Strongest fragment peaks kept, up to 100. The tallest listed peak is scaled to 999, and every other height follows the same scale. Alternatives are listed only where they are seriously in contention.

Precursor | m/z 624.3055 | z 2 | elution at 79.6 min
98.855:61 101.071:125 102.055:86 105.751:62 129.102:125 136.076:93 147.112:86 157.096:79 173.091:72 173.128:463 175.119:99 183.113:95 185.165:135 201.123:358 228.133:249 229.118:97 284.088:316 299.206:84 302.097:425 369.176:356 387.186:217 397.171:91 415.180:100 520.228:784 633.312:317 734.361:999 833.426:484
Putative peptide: EGDIVTIGQC(+57.02)R, probability 0.99
PTMs: carbamidomethylation on C10 | Elemental formula: C50H86N16O19S | Calculated mass: 1246.5976 Da | Matched intensity: 78% | Bond coverage: 6 of 10 | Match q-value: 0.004 | Observed mass: 1246.596 Da | Residues whose order the peaks leave open: E1-D3, G8-C10
Peak assignments: y1 +R 175.119 | y4 +GQC(+57.02) 520.228 | y5 +I 633.312 | y6 +T 734.361 | y7 +V 833.426 | b3 +EGD 302.097 | b4 +I 415.180 | b3-H2O 284.088 | b4-H2O 397.171 | a1 102.055 | a4 387.186 | internal VT-CO 173.128 | internal VT-H2O 183.113 | internal VT 201.123 | internal DI 229.118 | immonium Q 101.071

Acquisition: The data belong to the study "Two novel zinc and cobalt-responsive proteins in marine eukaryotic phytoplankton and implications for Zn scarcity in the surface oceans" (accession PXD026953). Recorded for this sample: organism: Thalassiosira pseudonana; strain: CCMP1335; material: whole cells; treatment: zinc added (no cobalt); time: log phase; medium: EDTA-buffered trace metal seawater medium. Proteolysis: trypsin. Which instrument? Q Exactive.